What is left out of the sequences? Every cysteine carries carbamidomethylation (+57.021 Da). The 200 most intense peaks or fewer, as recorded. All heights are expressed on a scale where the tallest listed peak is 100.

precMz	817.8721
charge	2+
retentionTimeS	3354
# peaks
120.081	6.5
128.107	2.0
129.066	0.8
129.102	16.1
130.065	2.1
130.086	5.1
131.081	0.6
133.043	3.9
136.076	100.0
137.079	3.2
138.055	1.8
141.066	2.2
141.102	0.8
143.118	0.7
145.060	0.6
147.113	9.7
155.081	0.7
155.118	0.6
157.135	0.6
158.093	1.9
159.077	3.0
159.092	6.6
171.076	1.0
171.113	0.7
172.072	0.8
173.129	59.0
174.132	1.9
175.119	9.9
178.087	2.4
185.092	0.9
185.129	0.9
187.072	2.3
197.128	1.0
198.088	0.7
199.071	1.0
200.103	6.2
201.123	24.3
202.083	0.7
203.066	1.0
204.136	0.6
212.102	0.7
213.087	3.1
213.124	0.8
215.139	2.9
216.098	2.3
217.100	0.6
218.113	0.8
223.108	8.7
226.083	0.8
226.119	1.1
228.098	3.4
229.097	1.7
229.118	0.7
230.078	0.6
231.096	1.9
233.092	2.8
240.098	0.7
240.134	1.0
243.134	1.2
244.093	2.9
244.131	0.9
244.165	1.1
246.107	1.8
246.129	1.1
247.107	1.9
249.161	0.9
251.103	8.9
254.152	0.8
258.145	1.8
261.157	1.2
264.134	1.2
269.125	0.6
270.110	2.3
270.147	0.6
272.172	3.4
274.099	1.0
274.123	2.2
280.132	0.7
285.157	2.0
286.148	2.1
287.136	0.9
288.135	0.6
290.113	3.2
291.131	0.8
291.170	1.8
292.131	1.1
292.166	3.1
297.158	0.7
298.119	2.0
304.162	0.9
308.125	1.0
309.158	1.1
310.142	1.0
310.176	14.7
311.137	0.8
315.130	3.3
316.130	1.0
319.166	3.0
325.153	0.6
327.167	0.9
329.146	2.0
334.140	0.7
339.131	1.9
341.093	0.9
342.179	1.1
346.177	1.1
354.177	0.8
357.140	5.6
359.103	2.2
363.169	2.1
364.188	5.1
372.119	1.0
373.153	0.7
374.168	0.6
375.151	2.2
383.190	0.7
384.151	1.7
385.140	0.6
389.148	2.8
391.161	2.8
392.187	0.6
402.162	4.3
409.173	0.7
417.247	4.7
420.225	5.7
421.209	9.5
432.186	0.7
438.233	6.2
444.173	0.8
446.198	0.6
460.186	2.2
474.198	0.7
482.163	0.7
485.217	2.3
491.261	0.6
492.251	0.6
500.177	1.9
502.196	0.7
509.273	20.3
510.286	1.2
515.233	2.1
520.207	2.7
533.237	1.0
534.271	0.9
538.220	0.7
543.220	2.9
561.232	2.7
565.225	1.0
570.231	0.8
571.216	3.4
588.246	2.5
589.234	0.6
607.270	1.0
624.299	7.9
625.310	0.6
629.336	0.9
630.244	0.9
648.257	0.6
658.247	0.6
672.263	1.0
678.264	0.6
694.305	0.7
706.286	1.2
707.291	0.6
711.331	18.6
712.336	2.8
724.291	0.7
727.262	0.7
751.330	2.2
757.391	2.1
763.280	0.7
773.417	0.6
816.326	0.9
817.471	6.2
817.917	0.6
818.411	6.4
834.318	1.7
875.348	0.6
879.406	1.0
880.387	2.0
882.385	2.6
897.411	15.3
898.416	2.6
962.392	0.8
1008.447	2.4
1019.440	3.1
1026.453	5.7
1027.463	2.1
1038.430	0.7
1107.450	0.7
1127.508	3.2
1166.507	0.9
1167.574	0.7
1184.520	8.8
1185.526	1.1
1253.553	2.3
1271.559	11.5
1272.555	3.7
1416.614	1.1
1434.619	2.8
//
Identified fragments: 136.076 (Imm-Y) | 173.129 (a2) | 201.123 (b2) | 509.273 (y4) | 711.331 (y6) | 129.102 (y1-H2O) | 897.411 (y7) | 310.176 (y2) | 1271.559 (y11) | 147.113 (y1) | 421.209 (y3-NH3) | 251.103 (int. YS) | 1184.520 (y10) | 223.108 (int. YS-CO) | 624.299 (y5) | 159.092 (Imm-W) | 438.233 (y3) | 200.103 (int. AQ) | 420.225 (y3-H2O) | 1026.453 (y8) | 130.086 (y1-NH3) | 364.188 (b3) | 402.162 (int. SDAQ) | 1272.555 (y11+i) | 228.098 (int. SGT-H2O) | 315.130 (int. DAQ) | 1127.508 (y9) | 137.079 (Imm-Y+i) | 290.113 (int. YSG-H2O) | 213.087 (int. TE-H2O) | 292.166 (y2-H2O) | 159.077 (int. GT) | 712.336 (y6+i) | 233.092 (int. YS-H2O) | 1434.619 (y12) | 389.148 (int. WSD) | 898.416 (y7+i) | 1008.447 (y8-H2O) | 1253.553 (y11-H2O) | 187.072 (int. DA) | 141.066 (int. GT-H2O) | 375.151 (int. SGTE) | 460.186 (int. WSDA) | 363.169 (int. AQY) | 1027.463 (y8+i) | 880.387 (y7-NH3) | 298.119 (int. EW-H2O) | 174.132 (a2+i) | 231.096 (int. TE) | 246.107 (int. SGT) | 264.134 (int. QY-CO) | 346.177 (b3-H2O) | 1185.526 (y10+i) | 292.131 (int. QY) | 1416.614 (y12-H2O) | 203.066 (int. SD) | 879.406 (y7-H2O) | 607.270 (y5-NH3) | 316.130 (int. EW) | 308.125 (int. YSG) | 1166.507 (y10-H2O) | 409.173 (int. YSGT) | 694.305 (y6-NH3) | 474.198 (int. GTEW) | 131.081 (int. GT-CO) | 145.060 (int. SG) | 288.135 (int. EW-CO) | 491.261 (y4-H2O)
Rank 1: SLYSGTEWSDAQYK
P(correct): 99%
Other contenders: none found
Formula: C73H103N17O26 | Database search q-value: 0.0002 | Source protein: Metalloprotease TldD/E C-terminal domain-containing protein (TDE_2405, Q73JL3) | Organism: Treponema denticola | Observed mass: 1633.730 Da | Stretches of unproven order: S1-L2

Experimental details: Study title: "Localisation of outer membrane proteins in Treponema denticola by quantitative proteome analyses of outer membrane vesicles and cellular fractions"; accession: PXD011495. The sample was taken from Treponema denticola ATCC 35405. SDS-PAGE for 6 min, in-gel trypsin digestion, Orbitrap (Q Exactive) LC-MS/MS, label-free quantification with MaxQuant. Conditions of this sample: strain: ATCC 35405. The proteins had been digested by trypsin. The measurements were made on Q Exactive.